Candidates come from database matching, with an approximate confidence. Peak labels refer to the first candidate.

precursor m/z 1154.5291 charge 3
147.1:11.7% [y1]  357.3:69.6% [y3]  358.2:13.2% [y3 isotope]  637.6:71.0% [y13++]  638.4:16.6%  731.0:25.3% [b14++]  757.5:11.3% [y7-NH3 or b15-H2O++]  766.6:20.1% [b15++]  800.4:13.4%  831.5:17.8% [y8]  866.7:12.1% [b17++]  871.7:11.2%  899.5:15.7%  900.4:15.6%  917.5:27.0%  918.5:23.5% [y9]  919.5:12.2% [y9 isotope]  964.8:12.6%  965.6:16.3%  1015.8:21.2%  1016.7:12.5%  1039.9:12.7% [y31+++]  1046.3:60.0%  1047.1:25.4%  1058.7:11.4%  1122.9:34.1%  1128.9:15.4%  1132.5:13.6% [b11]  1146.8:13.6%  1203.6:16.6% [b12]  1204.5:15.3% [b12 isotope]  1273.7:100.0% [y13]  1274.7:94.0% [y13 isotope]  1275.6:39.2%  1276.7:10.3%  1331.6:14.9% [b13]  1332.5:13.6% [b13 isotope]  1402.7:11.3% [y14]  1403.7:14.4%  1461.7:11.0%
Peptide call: SGNSDSIERDAAQEAEAGTGLEPGSNSGQCSVPLK
Chance of being right: 0.90
Elemental formula: C138H225N43O59S; Matched intensity: 59%; Order taken from the database: S1-S4, D5-A11, E16-A17, G18-L21, P23-N26, G28-V32, P33-L34

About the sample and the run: Sample: Homo sapiens. Sample conditions: strain: HEK293T; material: cells; extract: GFP-Trap immunoprecipitate, on-bead tryptic digest. Protease: trypsin. Fragmentation by HCD; spectra measured on Orbitrap Fusion. Fragment masses are of low resolution, good to about 0.5 m/z.